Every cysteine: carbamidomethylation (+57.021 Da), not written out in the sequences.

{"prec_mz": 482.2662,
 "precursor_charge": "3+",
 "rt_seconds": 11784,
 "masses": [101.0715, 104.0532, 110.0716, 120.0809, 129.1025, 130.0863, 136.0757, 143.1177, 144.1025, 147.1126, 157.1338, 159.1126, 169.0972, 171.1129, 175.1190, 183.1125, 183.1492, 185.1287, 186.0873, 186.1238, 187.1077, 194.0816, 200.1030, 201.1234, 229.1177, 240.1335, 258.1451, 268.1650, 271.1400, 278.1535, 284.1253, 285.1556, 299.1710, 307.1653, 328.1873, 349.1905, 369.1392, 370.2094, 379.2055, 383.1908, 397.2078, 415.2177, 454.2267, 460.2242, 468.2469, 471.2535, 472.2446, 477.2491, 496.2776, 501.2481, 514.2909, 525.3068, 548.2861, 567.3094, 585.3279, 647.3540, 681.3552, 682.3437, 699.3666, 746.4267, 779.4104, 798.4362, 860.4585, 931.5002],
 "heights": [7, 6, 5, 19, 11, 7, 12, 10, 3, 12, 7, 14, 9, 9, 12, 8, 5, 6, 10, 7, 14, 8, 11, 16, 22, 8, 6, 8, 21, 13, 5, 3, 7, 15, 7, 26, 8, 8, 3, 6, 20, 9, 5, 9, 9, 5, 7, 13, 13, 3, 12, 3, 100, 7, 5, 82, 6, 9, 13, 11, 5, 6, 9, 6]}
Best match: LDVSVANVVAQAMK
Posterior probability: 0.99
Elemental formula: C62H109N17O20S
Explained intensity: 77%
Cleavages seen: 12 of 13
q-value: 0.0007
Measured neutral mass: 1443.777 Da
Residues whose order the peaks leave open: L1-D2
Ions assigned: 101.0715 [imm(Q)], 104.0532 [imm(M)], 129.1025 [y1-H2O], 130.0863 [y1-NH3], 143.1177 [internal VA-CO], 147.1126 [y1], 159.1126 [internal VS-CO], 169.0972 [internal VS-H2O], 171.1129 [internal VA], 186.0873 [internal AN], 187.1077 [internal VS], 200.1030 [internal AQ], 201.1234 [a2], 229.1177 [b2], 240.1335 [internal SVA-H2O], 258.1451 [internal SVA], 271.1400 [internal AQA], 278.1535 [y2], 285.1556 [internal VAN], 299.1710 [internal VAQ], 328.1873 [b3], 349.1905 [y3], 370.2094 [internal VAQA], 397.2078 [b4-H2O], 415.2177 [b4], 460.2242 [y4-NH3], 477.2491 [y4], 496.2776 [b5-H2O], 514.2909 [b5], 548.2861 [y5], 567.3094 [b6-H2O], 585.3279 [b6], 647.3540 [y6], 681.3552 [b7-H2O], 682.3437 [b7-NH3], 699.3666 [b7], 746.4267 [y7], 798.4362 [b8], 860.4585 [y8], 931.5002 [y9]

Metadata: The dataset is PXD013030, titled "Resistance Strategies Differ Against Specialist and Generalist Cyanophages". Conditions of this sample: organism: Synechococcus; treatment: cyanophage infection. The protease used was trypsin. Setup: Q Exactive, HCD.